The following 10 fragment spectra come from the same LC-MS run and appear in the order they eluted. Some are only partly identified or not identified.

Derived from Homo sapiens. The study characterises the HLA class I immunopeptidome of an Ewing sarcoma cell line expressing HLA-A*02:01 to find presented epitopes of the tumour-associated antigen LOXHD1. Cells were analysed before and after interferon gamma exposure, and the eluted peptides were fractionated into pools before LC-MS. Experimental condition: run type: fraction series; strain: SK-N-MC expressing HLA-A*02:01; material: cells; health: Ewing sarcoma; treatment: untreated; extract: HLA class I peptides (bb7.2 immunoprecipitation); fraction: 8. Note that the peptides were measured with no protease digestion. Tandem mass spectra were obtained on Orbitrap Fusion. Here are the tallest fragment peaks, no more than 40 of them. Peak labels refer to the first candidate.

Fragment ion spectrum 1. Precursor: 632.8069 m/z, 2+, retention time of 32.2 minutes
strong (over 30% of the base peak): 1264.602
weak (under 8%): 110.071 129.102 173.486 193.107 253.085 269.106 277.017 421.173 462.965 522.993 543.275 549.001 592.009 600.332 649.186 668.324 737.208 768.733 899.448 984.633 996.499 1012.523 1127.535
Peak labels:
- Imm-H, 110.071
- y2, 253.085
- b2, 269.106
- y6, 668.324
- b9, 899.448
- y10, 996.499
- b10, 1012.523
- y11, 1127.535
- prec, 1264.602
Candidates:
- HMAGLSSSKLSM(+15.99) | 90%
Formula: C51H89N15O18S2
Calculated monoisotopic mass: 1263.5951 Da
Backbone bonds with an ion: 5 of 11
Measured neutral mass: 1263.599 Da
Order taken from the database: A3-S6, S7-K9, S11-M12

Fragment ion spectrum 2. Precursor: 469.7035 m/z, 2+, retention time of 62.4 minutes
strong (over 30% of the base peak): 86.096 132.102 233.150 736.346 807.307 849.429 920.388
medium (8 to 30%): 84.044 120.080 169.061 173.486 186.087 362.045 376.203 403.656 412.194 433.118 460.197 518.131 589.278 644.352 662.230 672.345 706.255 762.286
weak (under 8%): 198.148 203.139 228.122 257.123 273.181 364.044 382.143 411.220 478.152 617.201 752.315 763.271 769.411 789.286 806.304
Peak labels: no ion series assigned
Candidates: no peptide assigned
Measured neutral mass: 937.392 Da

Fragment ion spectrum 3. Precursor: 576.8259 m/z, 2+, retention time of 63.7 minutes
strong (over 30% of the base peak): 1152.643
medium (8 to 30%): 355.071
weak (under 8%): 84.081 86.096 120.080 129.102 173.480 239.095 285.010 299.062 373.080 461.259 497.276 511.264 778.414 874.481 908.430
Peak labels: no ion series assigned
Candidates: none found
Measured neutral mass: 1151.637 Da

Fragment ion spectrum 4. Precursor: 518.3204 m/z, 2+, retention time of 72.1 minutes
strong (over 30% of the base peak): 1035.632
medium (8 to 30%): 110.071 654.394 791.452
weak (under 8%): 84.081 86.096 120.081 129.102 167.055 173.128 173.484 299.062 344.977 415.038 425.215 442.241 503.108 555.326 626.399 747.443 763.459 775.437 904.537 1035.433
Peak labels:
- Imm-L/I, 86.096
- Imm-H, 110.071
- b4-NH3, 425.215
- b4, 442.241
- b5, 555.326
- a6, 626.399
- b6, 654.394
- a7, 763.459
- b7, 791.452
- b8, 904.537
- prec, 1035.632
Candidates:
- RVADLVHIL | 90%
Formula: C47H82N14O12
Calculated monoisotopic mass: 1034.6237 Da
Backbone bonds with an ion: 5 of 8
Measured neutral mass: 1034.626 Da
Order taken from the database: R1-D4

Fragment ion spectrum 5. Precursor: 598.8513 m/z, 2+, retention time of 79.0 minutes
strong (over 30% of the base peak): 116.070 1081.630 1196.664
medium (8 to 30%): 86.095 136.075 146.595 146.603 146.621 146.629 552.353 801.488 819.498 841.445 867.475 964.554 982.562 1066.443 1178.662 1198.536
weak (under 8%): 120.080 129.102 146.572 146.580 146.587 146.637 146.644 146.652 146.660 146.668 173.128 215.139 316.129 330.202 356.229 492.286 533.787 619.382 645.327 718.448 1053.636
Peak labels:
- Imm-L/I, 86.095
- y1, 116.070
- Imm-Y, 136.075
- y2, 215.139
- b5, 619.382
- b6, 718.448
- b7-H2O, 801.488
- b7, 819.498
- b8-H2O, 964.554
- b8, 982.562
- a9, 1053.636
- b9, 1081.630
Candidates:
- KLYTLVTYVP | 95%
Formula: C59H93N11O15
Calculated monoisotopic mass: 1195.6853 Da
Backbone bonds with an ion: 5 of 9
Measured neutral mass: 1195.688 Da
Order taken from the database: K1-L5

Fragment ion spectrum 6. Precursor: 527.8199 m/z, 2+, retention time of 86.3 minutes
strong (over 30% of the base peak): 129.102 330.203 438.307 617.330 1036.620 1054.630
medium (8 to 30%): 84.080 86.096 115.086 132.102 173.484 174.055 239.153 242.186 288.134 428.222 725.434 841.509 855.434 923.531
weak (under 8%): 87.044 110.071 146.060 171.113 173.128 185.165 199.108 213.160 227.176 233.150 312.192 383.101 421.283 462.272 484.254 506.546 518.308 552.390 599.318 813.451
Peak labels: no ion series assigned
Candidates: none found
Measured neutral mass: 1053.625 Da

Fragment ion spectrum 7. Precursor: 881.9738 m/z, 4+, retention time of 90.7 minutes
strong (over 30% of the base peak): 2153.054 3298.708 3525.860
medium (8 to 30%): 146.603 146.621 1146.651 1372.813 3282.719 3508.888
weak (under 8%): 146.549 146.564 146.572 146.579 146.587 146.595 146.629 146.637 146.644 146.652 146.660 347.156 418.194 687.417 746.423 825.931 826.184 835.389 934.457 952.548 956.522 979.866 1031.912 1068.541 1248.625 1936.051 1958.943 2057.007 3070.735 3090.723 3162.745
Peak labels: no ion series assigned
Candidates: unassigned
Measured neutral mass: 3523.866 Da

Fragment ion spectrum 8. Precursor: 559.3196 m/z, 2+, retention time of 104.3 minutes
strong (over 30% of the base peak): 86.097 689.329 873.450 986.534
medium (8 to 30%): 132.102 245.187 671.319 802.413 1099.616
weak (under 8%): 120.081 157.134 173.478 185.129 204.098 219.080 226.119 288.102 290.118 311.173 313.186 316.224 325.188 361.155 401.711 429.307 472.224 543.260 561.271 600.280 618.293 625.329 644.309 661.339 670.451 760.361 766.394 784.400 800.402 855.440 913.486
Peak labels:
- Imm-L/I, 86.097
- y1, 132.102
- AL-CO internal, 157.134
- AL internal, 185.129
- AM(+15.99) internal, 219.080
- b3-CH4SO, 226.119
- y2, 245.187
- b3, 290.118
- GALA internal, 313.186
- y3, 316.224
- b4, 361.155
- y4, 429.307
- b6-H2O, 543.260
- b6, 561.271
- b7-H2O, 600.280
- b7, 618.293
- b8-CH4SO, 625.329
- a8, 661.339
- y7, 670.451
- b8-H2O, 671.319
- b8, 689.329
- b9-H2O, 784.400
- b9, 802.413
- b10-H2O, 855.440
- b10, 873.450
- b11, 986.534
Candidates:
- AAM(+15.99)ASLGALALL | 99%
Formula: C49H88N12O15S
Calculated monoisotopic mass: 1116.6213 Da
Backbone bonds with an ion: 9 of 11
Measured neutral mass: 1116.625 Da
Order taken from the database: A1-M3

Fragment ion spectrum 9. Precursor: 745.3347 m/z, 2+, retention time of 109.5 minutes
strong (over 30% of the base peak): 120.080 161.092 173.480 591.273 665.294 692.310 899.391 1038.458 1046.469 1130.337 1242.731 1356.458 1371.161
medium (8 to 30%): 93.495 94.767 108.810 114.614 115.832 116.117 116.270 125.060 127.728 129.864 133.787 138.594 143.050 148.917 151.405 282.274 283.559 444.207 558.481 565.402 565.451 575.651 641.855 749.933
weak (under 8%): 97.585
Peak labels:
- Imm-F, 120.080
- y2, 161.092
- b5, 444.207
- b6, 591.273
- y10, 899.391
- b11, 1038.458
- y11, 1046.469
Candidates:
- GSADLFGGFADFGSAA | 90%
Formula: C67H92N16O23
Calculated monoisotopic mass: 1488.6521 Da
Backbone bonds with an ion: 4 of 15
Measured neutral mass: 1488.655 Da
Order taken from the database: G1-L5, G7-D11, F12-S14

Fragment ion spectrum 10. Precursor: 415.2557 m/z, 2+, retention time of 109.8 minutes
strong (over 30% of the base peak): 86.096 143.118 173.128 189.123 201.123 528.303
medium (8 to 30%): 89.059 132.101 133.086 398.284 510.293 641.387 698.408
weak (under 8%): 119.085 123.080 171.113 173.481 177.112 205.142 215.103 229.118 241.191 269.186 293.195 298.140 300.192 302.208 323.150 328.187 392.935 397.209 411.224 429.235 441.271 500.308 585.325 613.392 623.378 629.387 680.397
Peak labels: no ion series assigned
Candidates: not identified
Measured neutral mass: 828.497 Da